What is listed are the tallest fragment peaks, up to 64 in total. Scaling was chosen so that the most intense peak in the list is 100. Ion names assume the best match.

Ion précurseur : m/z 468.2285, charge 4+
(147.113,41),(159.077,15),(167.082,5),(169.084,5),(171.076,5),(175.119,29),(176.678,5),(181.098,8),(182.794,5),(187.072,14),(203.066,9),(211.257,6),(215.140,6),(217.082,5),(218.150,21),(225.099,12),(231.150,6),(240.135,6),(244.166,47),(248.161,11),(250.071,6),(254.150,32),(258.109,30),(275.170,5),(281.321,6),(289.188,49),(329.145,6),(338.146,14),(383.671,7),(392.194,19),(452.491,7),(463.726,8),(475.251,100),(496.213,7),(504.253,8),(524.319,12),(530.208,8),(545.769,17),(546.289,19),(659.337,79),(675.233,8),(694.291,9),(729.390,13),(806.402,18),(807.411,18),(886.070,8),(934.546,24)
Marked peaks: y1+ +K 147.113, y2+ +A 218.150, y3+ +A 289.188, y5+ +GE 475.251, y6+ +A 546.289, y14++ 659.337, b3+ +AEH 338.146, b5+ +SA 496.213, b11++ 504.253, b12-H2O++ 545.769, precursor-H2O++++ 463.726, internal SA 159.077, internal DA 187.072, internal TD 217.082, internal HS 225.099, internal AGE 258.109, internal AGEA 329.145
Peptide candidates:
1) AEHSAGKPTAGTTDAGEAAK	good
Mods: none | Elemental formula: C76H124N24O31 | Bonds covered: 9 of 19 | Source protein: MAP7 domain-containing protein 2 (Map7d2, A2AG50) | Position in protein: 432-451

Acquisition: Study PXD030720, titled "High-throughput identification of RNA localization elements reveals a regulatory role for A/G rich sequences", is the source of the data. The sample was sourced from Mus musculus. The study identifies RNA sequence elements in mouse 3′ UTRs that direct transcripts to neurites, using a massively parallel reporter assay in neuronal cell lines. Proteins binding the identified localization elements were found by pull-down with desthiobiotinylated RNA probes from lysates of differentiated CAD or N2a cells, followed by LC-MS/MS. The sample: material: RNA pull-down eluate from differentiated neuronal cell lysate; extract: desthiobiotinylated RNA affinity purification. Proteolysis was carried out with trypsin. Recorded on Q Exactive HF. Fragments with a clear isotope pattern were recalculated as singly charged ions.